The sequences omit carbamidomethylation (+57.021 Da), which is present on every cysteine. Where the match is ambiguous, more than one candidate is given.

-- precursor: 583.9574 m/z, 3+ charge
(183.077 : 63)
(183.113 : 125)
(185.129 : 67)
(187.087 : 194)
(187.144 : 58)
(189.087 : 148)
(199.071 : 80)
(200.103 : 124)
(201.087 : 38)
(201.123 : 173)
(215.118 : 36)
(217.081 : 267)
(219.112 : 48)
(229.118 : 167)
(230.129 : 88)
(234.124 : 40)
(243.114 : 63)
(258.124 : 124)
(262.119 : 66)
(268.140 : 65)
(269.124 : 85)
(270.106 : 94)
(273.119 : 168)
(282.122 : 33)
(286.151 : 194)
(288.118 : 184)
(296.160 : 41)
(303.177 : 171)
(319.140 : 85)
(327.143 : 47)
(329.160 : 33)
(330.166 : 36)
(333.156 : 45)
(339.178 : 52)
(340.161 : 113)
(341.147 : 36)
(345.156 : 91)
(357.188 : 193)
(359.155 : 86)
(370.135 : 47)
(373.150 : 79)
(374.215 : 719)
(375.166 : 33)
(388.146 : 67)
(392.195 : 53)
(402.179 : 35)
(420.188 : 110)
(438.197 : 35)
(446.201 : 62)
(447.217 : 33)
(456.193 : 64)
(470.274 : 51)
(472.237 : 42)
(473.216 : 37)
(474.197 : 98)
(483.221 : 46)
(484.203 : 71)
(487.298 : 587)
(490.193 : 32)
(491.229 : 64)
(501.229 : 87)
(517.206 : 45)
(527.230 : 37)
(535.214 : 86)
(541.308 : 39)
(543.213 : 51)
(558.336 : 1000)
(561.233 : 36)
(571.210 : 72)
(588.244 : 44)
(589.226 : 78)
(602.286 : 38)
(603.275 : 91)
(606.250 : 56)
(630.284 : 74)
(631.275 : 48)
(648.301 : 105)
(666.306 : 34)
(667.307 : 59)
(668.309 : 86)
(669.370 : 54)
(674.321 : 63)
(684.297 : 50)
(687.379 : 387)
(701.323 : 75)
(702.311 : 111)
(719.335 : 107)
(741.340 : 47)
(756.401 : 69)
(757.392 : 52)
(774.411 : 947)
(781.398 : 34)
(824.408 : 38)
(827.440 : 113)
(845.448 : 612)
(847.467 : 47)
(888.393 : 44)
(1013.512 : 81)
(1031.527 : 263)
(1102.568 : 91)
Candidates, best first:
1. LDTGNFAWASEAIAQR [near certain, 99%]
Monoisotopic mass: 1748.8482 Da | Matched intensity: 77% | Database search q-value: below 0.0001
Marked peaks:
558.336  y5
774.411  y7
374.215  y3
845.448  y8
487.298  y4
687.379  y6
217.081  int. DT
1031.527  y9
286.151  y2-NH3
357.188  y3-NH3
288.118  int. ASE
201.123  a2
303.177  y2
273.119  int. TGN
229.118  b2
189.087  int. DT-CO
258.124  int. AW
200.103  int. AQ
827.440  y8-H2O
702.311  b7-NH3
420.188  int. TGNF
719.335  b7
648.301  b6
474.197  int. WASE
270.106  int. ASE-H2O
345.156  int. WAS
1102.568  y10
230.129  int. AW-CO
501.229  b5
359.155  int. ASEA
319.140  int. GNF
1013.512  y9-H2O
199.071  int. DT-H2O
701.323  b7-H2O
630.284  b6-H2O
484.203  b5-NH3
756.401  y7-H2O
388.146  int. DTGN
185.129  int. AI
262.119  int. NF
183.077  int. EA-H2O
669.370  y6-H2O
470.274  y4-NH3
219.112  int. FA
631.275  b6-NH3
327.143  int. WAS-H2O
483.221  b5-H2O
333.156  int. NFA
888.393  b8-NH3
234.124  int. NF-CO
541.308  y5-NH3
201.087  int. EA
330.166  b3
329.160  int. AWA

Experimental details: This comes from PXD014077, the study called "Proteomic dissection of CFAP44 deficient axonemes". The sample was taken from Leishmania mexicana MHOM/GT/2001/U1103. The proteins were cleaved with trypsin. For these measurements the instrument was Q Exactive and fragmentation was done by HCD.